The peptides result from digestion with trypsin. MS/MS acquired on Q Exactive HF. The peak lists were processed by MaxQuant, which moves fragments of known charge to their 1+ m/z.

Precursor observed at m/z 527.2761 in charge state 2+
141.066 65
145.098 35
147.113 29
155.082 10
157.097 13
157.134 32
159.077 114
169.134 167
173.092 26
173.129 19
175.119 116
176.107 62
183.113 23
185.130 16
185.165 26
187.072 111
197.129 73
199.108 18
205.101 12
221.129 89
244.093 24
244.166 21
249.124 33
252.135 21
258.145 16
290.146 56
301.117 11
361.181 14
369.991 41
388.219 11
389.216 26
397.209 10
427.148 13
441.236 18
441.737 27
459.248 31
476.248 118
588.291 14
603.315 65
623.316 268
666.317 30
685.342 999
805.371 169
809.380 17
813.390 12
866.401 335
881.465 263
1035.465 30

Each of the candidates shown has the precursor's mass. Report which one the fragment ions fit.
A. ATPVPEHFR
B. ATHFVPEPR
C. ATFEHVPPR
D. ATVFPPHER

Pick A, ATPVPEHFR. How many b and y ions does each candidate match? 7 for A, 4 for B, 5 for C and 4 for D.

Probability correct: 98%
Labelled peaks: y1 (175.12), y3 (459.25), y4 (588.29), y5 (685.34), y7 (881.47), y7++ (441.24), b2 (173.09), b2-H2O (155.08), b3-H2O (252.14), a2 (145.10), PV-CO internal (169.13), PV internal (197.13), TP internal (199.11)